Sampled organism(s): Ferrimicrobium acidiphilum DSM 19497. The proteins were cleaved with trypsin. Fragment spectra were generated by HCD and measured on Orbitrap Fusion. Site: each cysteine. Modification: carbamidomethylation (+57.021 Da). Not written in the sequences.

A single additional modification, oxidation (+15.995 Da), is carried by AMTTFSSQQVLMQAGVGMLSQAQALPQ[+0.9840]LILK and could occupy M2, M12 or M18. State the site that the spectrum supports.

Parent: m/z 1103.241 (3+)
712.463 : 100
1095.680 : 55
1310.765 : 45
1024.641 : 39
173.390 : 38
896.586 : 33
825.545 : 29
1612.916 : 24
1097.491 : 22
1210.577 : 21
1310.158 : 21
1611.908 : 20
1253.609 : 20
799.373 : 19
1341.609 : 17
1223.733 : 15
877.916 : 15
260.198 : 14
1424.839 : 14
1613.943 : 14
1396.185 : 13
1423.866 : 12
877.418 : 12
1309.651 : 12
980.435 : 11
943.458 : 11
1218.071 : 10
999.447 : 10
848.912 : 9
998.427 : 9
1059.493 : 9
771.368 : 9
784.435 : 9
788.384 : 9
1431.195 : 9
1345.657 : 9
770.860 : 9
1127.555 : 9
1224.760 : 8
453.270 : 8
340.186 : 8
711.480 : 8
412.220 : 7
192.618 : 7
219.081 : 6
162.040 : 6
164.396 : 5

M2 carries the modification: AM[+15.9949]TTFSSQQVLMQAGVGMLSQAQALPQ[+0.9840]LILK. M2, not M12, is consistent with b9 at 998.427, b10 at 1097.491 and b11 at 1210.577. b10 at 1097.491, b11 at 1210.577 and y15 at 1611.908 can be matched with the modification on M2, but not with it on M18.

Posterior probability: 95%
Peak labels:
712.46: y6
1095.68: y10
1310.77: y12
1024.64: y9
896.59: y8
825.55: y7
1612.92: y15 isotope
1097.49: b10
1210.58: b11
1611.91: y15
1341.61: b12
1223.73: y11
260.20: y2
1423.87: y13
998.43: b9
453.27: internal-LPQ[+0.9840]L
340.19: internal-LPQ[+0.9840]
219.08: b2